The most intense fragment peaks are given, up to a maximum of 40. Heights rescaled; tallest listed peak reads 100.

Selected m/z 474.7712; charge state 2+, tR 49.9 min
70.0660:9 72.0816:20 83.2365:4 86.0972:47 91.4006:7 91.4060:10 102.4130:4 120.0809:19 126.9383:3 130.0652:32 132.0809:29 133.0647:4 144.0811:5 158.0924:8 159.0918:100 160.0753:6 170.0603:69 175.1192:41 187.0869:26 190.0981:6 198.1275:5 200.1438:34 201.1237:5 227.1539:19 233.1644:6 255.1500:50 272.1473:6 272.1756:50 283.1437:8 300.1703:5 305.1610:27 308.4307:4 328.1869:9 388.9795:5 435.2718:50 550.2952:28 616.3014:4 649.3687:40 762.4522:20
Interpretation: WLVDIFR (high, 99%)
Elemental formula: C47H69N11O10 | Calculated mass: 947.5229 Da | Error: +5.2 ppm | Backbone bonds with an ion: 5 of 6 | Precursor neutral mass: 947.528 Da | Stretches of unproven order: I5-F6
Identified fragments:
immonium V 72.0816
immonium L/I 86.0972
immonium F 120.0809
y1-NH3 158.0924
immonium W 159.0918
y1 175.1192
a2 272.1756
b2 300.1703
y2-NH3 305.1610
internal LVD 328.1869
y3 435.2718
y4 550.2952
y5 649.3687
y6 762.4522

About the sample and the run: The biological material was derived from Glycine max. The digest was prepared with trypsin. Note that the instrument was Q Exactive.